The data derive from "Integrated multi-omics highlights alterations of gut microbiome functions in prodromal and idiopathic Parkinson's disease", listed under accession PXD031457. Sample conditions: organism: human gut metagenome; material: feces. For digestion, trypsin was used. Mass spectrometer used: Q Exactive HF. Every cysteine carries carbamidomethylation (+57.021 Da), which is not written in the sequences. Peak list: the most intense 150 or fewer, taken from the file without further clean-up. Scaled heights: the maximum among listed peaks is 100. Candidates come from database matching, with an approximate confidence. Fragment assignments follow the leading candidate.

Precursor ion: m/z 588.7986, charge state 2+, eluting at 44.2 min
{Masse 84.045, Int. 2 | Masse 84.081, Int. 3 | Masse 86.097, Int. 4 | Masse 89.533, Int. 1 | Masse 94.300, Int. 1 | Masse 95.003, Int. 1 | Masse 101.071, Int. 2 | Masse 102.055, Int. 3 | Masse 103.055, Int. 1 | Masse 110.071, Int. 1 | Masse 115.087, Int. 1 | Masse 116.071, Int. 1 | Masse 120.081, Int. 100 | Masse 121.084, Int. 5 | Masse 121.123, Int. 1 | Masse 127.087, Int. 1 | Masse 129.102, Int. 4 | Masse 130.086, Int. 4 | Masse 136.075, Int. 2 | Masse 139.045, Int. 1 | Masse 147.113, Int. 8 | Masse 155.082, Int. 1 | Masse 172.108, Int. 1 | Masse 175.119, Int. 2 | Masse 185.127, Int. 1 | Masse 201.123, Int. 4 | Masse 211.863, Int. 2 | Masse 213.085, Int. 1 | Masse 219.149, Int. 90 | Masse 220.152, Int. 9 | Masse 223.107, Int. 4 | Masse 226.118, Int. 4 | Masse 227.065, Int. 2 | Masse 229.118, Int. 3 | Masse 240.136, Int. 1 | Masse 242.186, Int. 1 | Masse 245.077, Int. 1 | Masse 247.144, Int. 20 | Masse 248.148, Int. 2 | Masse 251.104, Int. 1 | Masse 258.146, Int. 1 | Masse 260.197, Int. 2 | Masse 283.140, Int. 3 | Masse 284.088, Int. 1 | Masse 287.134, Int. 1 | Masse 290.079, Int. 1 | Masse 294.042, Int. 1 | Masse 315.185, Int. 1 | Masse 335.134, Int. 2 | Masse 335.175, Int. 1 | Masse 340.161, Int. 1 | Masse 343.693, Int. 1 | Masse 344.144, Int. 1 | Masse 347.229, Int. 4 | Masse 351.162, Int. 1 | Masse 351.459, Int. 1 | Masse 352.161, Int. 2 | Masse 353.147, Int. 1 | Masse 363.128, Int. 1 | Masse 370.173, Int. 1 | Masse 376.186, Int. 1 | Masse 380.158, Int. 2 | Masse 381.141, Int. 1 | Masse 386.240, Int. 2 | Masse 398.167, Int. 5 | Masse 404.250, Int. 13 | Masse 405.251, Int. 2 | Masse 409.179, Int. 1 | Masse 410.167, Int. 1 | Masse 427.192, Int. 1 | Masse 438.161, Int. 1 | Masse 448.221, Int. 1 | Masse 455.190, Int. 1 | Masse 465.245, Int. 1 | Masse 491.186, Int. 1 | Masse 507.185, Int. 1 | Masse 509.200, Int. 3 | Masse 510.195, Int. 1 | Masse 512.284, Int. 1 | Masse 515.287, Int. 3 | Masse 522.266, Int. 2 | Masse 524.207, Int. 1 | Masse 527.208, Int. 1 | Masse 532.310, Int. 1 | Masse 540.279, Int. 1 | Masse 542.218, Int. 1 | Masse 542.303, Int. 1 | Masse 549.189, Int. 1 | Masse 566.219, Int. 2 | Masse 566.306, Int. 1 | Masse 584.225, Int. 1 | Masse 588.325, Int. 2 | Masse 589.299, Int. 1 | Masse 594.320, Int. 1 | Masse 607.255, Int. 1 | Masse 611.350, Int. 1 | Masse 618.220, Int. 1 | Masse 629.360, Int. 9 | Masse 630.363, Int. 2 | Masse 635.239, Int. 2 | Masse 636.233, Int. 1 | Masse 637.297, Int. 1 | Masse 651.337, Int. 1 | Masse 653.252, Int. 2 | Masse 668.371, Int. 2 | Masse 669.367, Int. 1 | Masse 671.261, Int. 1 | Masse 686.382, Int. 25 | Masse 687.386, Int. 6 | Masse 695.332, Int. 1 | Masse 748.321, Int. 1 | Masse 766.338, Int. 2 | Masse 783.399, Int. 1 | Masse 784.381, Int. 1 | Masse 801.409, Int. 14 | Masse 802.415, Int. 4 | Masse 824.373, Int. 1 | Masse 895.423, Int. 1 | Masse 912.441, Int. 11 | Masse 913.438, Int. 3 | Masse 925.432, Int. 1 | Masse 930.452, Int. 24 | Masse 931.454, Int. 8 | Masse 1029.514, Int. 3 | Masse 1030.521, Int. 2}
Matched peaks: 147.113 is y1, 260.197 is y2, 347.229 is y3, 404.250 is y4, 532.310 is y5, 629.360 is y6, 315.185 is y6 2+, 686.382 is y7, 343.693 is y7 2+, 801.409 is y8, 930.452 is y9, 1029.514 is y10, 247.144 is b2, 376.186 is b3, 129.102 is y1-H2O, 130.086 is y1-NH3, 242.186 is y2-H2O, 386.240 is y4-H2O, 515.287 is y5-NH3, 258.146 is y5-NH3 2+, 611.350 is y6-H2O, 668.371 is y7-H2O, 783.399 is y8-H2O, 784.381 is y8-NH3, 912.441 is y9-H2O, 219.149 is a2, 127.087 is GP-CO internal, 155.082 is GP internal, 201.123 is SI internal, 226.118 is PQ internal, 227.065 is ED-H2O internal, 229.118 is VE internal, 245.077 is ED internal, 283.140 is GPQ internal, 340.161 is GPQG internal, 344.144 is VED internal, 370.173 is PQGS internal, 398.167 is DGPQ internal, 84.045 is E-H2O immonium, 84.081 is K-NH3 immonium, 86.097 is L/I immonium, 101.071 is Q immonium, 102.055 is E immonium, 120.081 is F immonium, 121.084 is F immonium iso1, 220.152 is a2 iso1, 248.148 is b2 iso1, 405.251 is y4 iso1, 630.363 is y6 iso1, 669.367 is y7-H2O iso1, 687.386 is y7 iso1, 802.415 is y8 iso1, 913.438 is y9-H2O iso1, 931.454 is y9 iso1, 1030.521 is y10 iso1
Proposed sequence: FVEDGPQGSIK
Conf.: 0.99
Also possible: -
PTMs: none
Chemical formula: C52H81N13O18
Error: +0.3 ppm
Intensity explained: 87%
Cleavages seen: 10 of 10
Observed mass: 1175.583 Da